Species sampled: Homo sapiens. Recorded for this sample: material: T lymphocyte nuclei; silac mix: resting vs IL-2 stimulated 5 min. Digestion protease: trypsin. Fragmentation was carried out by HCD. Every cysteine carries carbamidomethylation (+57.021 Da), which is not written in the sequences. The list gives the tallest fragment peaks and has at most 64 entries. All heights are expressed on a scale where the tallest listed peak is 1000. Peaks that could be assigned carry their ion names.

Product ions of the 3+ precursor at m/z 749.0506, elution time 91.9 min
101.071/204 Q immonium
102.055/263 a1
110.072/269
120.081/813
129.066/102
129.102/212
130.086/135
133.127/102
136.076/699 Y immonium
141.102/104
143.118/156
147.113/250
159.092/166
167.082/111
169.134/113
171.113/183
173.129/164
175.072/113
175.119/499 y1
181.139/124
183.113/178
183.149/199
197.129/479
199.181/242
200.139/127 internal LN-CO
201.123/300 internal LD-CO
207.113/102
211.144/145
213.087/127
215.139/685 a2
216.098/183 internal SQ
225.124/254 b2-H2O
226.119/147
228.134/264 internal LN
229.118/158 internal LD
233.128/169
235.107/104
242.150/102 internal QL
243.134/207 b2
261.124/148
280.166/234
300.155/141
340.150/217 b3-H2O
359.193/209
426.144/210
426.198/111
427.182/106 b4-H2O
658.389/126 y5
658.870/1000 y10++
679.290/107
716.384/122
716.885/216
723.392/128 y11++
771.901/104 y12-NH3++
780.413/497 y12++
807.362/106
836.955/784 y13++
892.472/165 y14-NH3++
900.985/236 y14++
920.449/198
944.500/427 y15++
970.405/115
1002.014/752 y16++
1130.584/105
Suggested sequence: ELDSQLNEPREYIQILER
ID confidence: 0.99
Chemical formula: C97H157N27O34 | Monoisotopic mass: 2244.1386 Da | Precursor mass error: -3.9 ppm | Matched intensity: 55% | Bonds covered: 9 of 17 | Source protein: Nuclear pore complex protein Nup98-Nup96 (NUP98, P52948) | Residues: 1285-1302 | Order taken from the database: E1-L2, P9-I13, Q14-E17